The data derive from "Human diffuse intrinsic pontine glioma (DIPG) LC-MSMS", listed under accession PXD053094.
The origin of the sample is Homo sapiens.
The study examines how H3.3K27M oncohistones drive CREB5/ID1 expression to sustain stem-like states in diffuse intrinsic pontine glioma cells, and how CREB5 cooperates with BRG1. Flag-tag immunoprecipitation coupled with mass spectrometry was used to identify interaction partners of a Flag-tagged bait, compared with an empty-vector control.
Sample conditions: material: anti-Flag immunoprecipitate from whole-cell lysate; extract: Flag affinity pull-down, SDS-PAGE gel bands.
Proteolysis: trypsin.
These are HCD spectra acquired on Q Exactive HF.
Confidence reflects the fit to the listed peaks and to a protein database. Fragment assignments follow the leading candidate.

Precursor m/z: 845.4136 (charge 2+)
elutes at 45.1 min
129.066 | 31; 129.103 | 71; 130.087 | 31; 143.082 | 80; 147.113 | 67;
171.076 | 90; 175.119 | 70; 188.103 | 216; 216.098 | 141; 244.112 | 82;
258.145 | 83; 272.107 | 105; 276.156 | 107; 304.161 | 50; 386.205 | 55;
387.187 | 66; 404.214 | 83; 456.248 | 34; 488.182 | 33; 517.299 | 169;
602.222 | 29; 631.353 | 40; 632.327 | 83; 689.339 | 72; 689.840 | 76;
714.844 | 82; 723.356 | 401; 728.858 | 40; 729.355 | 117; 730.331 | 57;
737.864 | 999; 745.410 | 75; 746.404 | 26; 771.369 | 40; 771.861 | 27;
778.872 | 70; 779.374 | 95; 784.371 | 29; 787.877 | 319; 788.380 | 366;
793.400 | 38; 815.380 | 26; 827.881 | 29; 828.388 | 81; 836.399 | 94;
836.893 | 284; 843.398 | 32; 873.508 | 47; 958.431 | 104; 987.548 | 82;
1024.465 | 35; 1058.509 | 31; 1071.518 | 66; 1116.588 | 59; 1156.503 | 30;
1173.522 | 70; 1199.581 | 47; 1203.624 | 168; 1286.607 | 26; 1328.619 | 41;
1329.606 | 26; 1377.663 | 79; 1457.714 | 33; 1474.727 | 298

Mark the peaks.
[(129.103, "y1-H2O+"), (130.087, "y1-NH3+"), (147.113, "y1+"), (188.103, "a2+"), (216.098, "b2+"), (244.112, "internal PC[+71.0371]-CO"), (258.145, "y2-H2O+"), (272.107, "internal PC[+71.0371]"), (276.156, "y2+"), (386.205, "y3-H2O+"), (387.187, "y3-NH3+"), (404.214, "y3+"), (488.182, "internal PC[+71.0371]SE"), (517.299, "y4+"), (602.222, "internal PC[+71.0371]SEN"), (632.327, "y5+"), (689.339, "y11++"), (689.840, "y11++ iso1"), (728.858, "y12-H2O++"), (729.355, "y12-NH3++"), (737.864, "y12++"), (745.410, "y6+"), (836.399, "prec-H2O++"), (836.893, "prec-NH3++"), (873.508, "y7+"), (987.548, "y8+"), (1116.588, "y9+"), (1156.503, "b10-NH3+"), (1173.522, "b10+"), (1203.624, "y10+"), (1286.607, "b11+"), (1377.663, "y11+"), (1474.727, "y12+")]

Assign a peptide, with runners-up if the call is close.
- NTPC[+71.0371]SENKLDIQEK | 90%

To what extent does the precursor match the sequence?
From the calculated m/z, 845.4093, an error of +5.1 ppm follows.

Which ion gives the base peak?
m/z 737.864 is y12++: the last 12 residues (PCSENKLDIQEK), charge 2+.